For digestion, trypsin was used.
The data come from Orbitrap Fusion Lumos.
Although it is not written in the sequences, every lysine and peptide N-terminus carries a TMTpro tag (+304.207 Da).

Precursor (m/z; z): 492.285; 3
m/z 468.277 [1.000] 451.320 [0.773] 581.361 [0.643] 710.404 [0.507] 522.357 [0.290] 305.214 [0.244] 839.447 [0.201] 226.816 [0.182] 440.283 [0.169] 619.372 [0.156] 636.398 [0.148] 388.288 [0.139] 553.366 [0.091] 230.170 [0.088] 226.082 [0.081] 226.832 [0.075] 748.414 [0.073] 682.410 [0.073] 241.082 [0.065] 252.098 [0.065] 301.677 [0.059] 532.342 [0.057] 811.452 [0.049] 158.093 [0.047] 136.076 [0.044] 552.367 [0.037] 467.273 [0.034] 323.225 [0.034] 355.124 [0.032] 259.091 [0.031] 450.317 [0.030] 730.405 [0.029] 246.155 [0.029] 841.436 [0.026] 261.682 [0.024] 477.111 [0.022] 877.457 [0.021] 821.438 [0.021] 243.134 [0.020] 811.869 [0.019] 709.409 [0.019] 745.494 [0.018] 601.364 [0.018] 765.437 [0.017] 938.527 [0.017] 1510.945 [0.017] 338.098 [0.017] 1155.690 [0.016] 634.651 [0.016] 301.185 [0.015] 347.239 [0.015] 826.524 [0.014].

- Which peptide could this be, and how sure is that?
  YLEENAK 99%

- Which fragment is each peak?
  y1	451.320
y2	522.357
y2(2+)	261.682
y3	636.398
y4	765.437
b1	468.277
b2	581.361
b3	710.404
b4	839.447
y3-NH3	619.372
y4-NH3	748.414
y5-NH3	877.457
b4-H2O	821.438
a1	440.283
a2	553.366
a3	682.410
a4	811.452
internal EE-H2O	241.082
internal LE	243.134
internal EE	259.091
imm Y	136.076
whole tag	305.214

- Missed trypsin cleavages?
  None were missed.